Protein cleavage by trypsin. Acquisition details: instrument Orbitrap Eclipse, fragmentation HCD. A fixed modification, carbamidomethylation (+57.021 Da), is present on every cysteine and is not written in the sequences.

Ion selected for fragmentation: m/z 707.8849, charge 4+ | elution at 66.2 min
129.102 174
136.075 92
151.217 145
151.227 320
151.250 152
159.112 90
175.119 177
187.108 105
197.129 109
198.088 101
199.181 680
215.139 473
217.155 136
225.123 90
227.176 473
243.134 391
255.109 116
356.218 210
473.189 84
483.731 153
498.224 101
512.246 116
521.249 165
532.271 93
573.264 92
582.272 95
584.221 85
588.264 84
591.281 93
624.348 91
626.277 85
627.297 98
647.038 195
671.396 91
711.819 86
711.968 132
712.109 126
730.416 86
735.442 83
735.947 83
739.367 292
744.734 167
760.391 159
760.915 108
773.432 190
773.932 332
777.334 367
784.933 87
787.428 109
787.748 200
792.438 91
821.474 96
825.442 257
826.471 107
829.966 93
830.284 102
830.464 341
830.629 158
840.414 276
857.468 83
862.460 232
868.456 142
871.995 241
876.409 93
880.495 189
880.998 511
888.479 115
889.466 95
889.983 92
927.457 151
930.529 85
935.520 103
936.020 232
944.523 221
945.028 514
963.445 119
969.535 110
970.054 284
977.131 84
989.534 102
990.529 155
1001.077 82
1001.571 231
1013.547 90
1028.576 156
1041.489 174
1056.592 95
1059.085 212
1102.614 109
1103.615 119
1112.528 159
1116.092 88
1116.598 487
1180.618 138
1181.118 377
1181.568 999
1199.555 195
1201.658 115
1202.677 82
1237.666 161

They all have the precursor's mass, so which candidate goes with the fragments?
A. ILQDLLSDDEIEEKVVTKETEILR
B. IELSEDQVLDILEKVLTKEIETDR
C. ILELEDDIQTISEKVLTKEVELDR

ILELEDDIQTISEKVLTKEVELDR, option C.

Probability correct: 0.99
Peaks accounted for:
199.181 a(2)
227.176 b(2)
1181.118 y(20)²⁺ M+1
773.932 y(13)²⁺ M+1
871.995 y(15)-NH3²⁺
936.020 y(16)-NH3²⁺
944.523 y(16)²⁺
356.218 b(3)
773.432 y(13)²⁺
880.495 y(15)²⁺
175.119 y(1)
760.391 y(6)
1180.618 y(20)²⁺
1103.615 y(9) M+1
888.479 y(7)
1201.658 y(10)
1102.614 y(9)
935.520 y(16)-H2O²⁺
989.534 y(8)
532.271 y(4)
829.966 y(14)²⁺
1116.092 y(19)²⁺
473.189 internal LEDD
1001.077 y(17)²⁺